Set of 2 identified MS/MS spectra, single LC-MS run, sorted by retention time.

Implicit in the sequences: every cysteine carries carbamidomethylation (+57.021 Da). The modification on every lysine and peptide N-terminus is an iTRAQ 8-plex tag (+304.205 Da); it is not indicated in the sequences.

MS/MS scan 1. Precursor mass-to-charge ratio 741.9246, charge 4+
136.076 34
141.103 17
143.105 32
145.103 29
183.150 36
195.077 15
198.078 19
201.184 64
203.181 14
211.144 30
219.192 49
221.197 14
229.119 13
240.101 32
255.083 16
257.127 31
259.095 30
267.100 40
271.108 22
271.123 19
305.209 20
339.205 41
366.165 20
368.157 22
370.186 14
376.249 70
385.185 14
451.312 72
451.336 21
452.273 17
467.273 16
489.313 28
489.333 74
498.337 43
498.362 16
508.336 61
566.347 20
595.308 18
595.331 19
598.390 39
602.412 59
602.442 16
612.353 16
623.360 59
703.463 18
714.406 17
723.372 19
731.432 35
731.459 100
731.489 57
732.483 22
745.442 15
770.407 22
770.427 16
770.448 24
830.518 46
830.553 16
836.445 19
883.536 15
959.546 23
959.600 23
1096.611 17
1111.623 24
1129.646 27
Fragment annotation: 305.209 (tag ion), 376.249 (b1), 451.312 (y1), 489.333 (b2), 508.336 (y2), 602.412 (b3), 623.360 (y3), 703.463 (a4), 723.372 (int. PIQQQQ), 731.459 (b4), 770.427 (y4), 830.518 (b5), 883.536 (y5), 959.546 (b6), 1129.646 (b8-H2O)
Peptide: ALLEVETSVPIQQQQLLFN(+0.98)GK
Estimated confidence: 99%
Elemental formula: C120[13C]14H222N32[15N]2O40 | Precursor mass error: -3.4 ppm | Cleavages seen: 11 of 20 | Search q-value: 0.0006 | Order not fixed by the main ion series: T7-L16

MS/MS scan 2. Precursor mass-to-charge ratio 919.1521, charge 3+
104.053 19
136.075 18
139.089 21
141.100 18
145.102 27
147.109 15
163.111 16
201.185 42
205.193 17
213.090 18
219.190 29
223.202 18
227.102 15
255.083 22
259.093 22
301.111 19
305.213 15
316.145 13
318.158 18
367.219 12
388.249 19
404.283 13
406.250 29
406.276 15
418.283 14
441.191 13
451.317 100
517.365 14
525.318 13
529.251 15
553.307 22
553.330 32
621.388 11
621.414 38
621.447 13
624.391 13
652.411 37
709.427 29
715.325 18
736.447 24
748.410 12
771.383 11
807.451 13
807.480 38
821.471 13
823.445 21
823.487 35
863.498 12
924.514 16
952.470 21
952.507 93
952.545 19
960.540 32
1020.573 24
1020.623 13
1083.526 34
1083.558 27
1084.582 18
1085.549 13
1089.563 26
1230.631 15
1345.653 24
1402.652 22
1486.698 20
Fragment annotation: 104.053 (immonium M), 305.213 (tag ion), 451.317 (y1), 553.330 (b2), 621.414 (y3), 624.391 (a3), 709.427 (b4), 736.447 (y4), 807.480 (y5), 823.445 (b5), 924.514 (a6), 952.507 (b6), 1083.558 (b7), 1230.631 (b8), 1345.653 (b9), 1402.652 (b10), 1486.698 (b11-NH3)
Peptide: TFVGNEMFDGTMVNVADGLK isolated at M+2
Estimated confidence: 90%
Other candidates: TFVGNEMFDGTMVN(+0.98)VADGLK isolated at M+1 10%
Elemental formula: C107[13C]14H193N29[15N]2O37S2 | Cleavages seen: 12 of 19 | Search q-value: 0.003 | Order not fixed by the main ion series: T1-F2, V3-G4, T11-V15, G18-L19

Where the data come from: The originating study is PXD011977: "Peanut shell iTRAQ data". The specimen is from Arachis hypogaea. The proteins had been digested by trypsin. MS instrument: TripleTOF 5600.